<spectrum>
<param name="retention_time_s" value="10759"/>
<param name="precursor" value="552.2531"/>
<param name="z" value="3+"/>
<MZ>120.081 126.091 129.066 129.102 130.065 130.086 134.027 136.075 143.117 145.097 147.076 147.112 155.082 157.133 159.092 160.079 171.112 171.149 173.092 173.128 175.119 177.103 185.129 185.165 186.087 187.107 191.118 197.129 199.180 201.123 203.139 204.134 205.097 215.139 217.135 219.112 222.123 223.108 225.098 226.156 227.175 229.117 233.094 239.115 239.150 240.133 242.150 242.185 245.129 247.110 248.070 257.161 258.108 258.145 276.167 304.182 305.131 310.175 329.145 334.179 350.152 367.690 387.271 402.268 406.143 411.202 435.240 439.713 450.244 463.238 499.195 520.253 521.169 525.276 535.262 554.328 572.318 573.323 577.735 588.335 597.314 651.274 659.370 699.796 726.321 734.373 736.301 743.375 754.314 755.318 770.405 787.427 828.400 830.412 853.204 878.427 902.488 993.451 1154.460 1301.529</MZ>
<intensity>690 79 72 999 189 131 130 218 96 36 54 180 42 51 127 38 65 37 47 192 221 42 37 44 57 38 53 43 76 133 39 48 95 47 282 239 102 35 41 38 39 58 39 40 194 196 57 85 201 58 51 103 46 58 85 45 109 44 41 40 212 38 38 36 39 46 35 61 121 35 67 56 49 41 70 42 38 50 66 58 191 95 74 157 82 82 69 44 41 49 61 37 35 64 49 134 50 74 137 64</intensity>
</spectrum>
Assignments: y1 +R at 175.119; y3 +FQ at 450.244; y4 +F at 597.314; y5 +H at 734.373; y5²⁺ at 367.690; y6²⁺ +S at 411.202; y7 +G at 878.427; y7²⁺ at 439.713; y8 +D at 993.451; y9 +C[Carboxymethyl] at 1154.460; y9²⁺ at 577.735; y10 +F at 1301.529; y10²⁺ at 651.274; y11²⁺ +P at 699.796; b2 +KQ at 257.161; y12-NH3²⁺ at 755.318; b2-H2O at 239.150; b2-NH3 at 240.133; b2-H2O²⁺ at 120.081; internal PFC[Carboxymethyl] at 406.143; internal PFC[Carboxymethyl]D at 521.169
Top candidate: KQPFC[Carboxymethyl]DGSHFFQR - confident, 99%
Mods: carboxymethylation on C5 | Explained intensity: 29% | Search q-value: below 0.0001 | Protein's organism: Callithrix jacchus | Precursor neutral mass: 1653.737 Da

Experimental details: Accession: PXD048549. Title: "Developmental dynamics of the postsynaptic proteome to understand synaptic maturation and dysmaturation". Species in the dataset: Callithrix jacchus and Mus musculus. Sample conditions: health: normal; time: adult; extract: postsynaptic density fraction. Protease used: trypsin. Run on Q Exactive HF-X, fragmented with HCD.